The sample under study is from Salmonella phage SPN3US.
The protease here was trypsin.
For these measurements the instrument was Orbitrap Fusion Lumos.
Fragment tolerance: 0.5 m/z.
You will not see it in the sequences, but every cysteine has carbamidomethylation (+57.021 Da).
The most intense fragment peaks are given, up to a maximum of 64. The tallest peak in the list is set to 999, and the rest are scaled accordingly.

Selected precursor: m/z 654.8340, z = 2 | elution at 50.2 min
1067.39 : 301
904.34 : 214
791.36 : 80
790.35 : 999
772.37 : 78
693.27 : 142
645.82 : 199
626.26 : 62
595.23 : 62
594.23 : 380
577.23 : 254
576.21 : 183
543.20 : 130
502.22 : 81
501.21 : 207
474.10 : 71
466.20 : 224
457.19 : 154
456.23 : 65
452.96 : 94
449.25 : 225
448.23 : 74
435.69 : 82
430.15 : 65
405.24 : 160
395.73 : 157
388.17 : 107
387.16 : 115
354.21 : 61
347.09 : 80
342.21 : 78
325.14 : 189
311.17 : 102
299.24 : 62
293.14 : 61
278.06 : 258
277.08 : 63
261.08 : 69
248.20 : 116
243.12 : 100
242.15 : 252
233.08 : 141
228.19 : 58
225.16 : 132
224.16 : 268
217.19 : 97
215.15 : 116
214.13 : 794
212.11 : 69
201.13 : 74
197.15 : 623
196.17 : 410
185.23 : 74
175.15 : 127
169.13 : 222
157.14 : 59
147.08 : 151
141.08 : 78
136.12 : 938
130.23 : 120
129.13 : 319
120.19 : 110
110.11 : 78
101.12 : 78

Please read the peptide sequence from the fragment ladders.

Precursor neutral mass is 1307.653 Da (m/z 654.8340, charge state 2+).

y ladder from the C-terminus, baseline water + proton = 19.018:
y1 147.08: +128.06 = K/Q
y2 248.20: +101.12 = T
y ion 466.20: +218.00 = a gap that fits A + F, or A + M(+15.99), or M + S (order open)
y ion 594.23: +128.03 = K/Q
y ion 693.27: +99.04 = V
y ion 790.35: +97.08 = P
y ion 904.34: +113.99 = N
y ion 1067.39: +163.05 = Y
Step from the final y ion to the whole peptide (MH+): 241.27 = a gap that fits K/Q + L/I (order open)

b series from the N-terminal end, starting value H+ (1.007):
b2 242.15: +241.14 = a gap that fits K/Q + L/I (order open)
b3 405.24: +163.09 = Y

So far the sequence reads <241.14>YNPV(K/Q)<218.00>T(K/Q), with masses in place of the unread parts.

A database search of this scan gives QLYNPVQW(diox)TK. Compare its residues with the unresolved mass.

The gap of 241.14 is QL, calculated 241.143.
The gap of 218.00 is W(diox), calculated 218.069.
Whole peptide: calculated 1307.651 Da, measured 1307.653.

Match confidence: high, 90%
Ions assigned: {"101.12": "a1", "129.13": "y1-H2O", "136.12": "Y immonium", "147.08": "y1", "214.13": "a2", "224.16": "b2-H2O", "242.15": "b2", "248.20": "y2", "347.09": "y5++", "387.16": "b3-H2O", "395.73": "y6++", "405.24": "b3", "448.23": "y3-H2O", "449.25": "y3-NH3", "452.96": "y7++", "466.20": "y3", "501.21": "b4-H2O", "576.21": "y4-H2O", "577.23": "y4-NH3", "594.23": "y4", "595.23": "y4 iso1", "645.82": "p-H2O++", "693.27": "y5", "772.37": "y6-H2O", "790.35": "y6", "791.36": "y6 iso1", "904.34": "y7", "1067.39": "y8"}